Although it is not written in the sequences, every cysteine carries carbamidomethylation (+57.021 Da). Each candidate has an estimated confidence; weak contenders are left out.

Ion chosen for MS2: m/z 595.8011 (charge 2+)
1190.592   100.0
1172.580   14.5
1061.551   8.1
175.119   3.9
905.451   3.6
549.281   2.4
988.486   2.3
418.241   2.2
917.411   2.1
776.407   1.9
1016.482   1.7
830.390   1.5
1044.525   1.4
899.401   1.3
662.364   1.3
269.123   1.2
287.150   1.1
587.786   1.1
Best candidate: ERENLMGSVR, probability 0.99
Mods: none
Formula: C47H83N17O17S
Monoisotopic mass: 1189.5874 Da
Precursor error: +0.2 ppm
Share of listed intensity explained: 89%
Backbone bonds with an ion: 9 of 9
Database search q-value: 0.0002
Precursor neutral mass: 1189.588 Da
Residues the ladder does not order: none
Marked peaks:
parent+ 1190.592
y9+ 1061.551
y1+ 175.119
y8+ 905.451
y5+ 549.281
a9+ 988.486
y4+ 418.241
b8+ 917.411
y7+ 776.407
b9+ 1016.482
b7+ 830.390
y9-NH3+ 1044.525
b8-H2O+ 899.401
y6+ 662.364
b2-NH3+ 269.123

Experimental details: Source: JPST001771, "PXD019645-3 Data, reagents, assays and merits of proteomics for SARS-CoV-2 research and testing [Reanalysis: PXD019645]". Experimental condition: material: cells. Digest: trypsin. Run on Orbitrap Fusion Lumos.